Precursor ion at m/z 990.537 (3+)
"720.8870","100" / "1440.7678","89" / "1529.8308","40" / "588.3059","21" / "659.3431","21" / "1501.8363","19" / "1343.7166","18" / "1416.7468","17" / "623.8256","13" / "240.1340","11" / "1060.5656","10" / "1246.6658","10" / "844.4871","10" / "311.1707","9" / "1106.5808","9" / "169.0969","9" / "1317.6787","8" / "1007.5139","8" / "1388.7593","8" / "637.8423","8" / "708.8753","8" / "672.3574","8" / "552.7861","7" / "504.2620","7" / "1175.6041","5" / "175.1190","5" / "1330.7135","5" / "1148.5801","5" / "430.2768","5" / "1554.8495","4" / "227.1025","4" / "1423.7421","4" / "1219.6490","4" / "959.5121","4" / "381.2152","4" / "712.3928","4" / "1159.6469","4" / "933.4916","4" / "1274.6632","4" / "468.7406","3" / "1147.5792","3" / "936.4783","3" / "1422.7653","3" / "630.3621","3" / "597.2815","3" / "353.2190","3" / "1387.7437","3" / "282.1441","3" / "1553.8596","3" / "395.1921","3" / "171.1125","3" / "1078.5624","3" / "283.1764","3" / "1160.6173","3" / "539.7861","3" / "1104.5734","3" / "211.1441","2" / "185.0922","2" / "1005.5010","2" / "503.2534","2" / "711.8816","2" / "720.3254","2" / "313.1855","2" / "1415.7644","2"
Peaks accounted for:
- 169.0969: int. AP
- 171.1125: int. VA
- 175.1190: y1
- 185.0922: int. PS
- 211.1441: int. IP
- 227.1025: int. PE
- 240.1340: b3
- 282.1441: int. PPS
- 283.1764: a4
- 311.1707: b4
- 381.2152: int. PPSV
- 395.1921: int. PAPE
- 430.2768: y4
- 623.8256: b12²⁺
- 630.3621: y6
- 659.3431: b13²⁺
- 672.3574: y13²⁺
- 708.8753: b14²⁺
- 711.8816: y14-H2O²⁺
- 720.8870: y14²⁺
- 844.4871: y8
- 959.5121: y9
- 1060.5656: y10
- 1147.5792: b11
- 1148.5801: b11 iso1
- 1317.6787: b13
- 1343.7166: y13
- 1388.7593: a14
- 1416.7468: b14
- 1422.7653: y14-H2O
- 1423.7421: y14-NH3
- 1440.7678: y14
- 1501.8363: a15
- 1529.8308: b15
- 1553.8596: y15
Candidate: AAPAPEPERVEVAVIPPSVTDTLAELAAR
Confidence: confident, 99%
Chemical formula: C131H217N35O43
Calculated monoisotopic mass: 2968.5870 Da
Explained intensity: 77%
Bond coverage: 14 of 28
Source protein: Cell division protein ZapA (SPO1867, Q5LSA1)
Observed mass: 2968.589 Da
Order taken from the database: A1-P3, P5-E11, P17-V19, T22-L23, A24-E25, L26-A28

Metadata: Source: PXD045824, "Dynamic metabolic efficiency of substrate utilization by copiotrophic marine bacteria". Species in the dataset: Alteromonas macleodii and Ruegeria pomeroyi DSS-3. Sample details: strain: DSS-3; material: cells; medium: glucose + acetate. The proteins underwent trypsin digestion. Spectrometer: Orbitrap Fusion.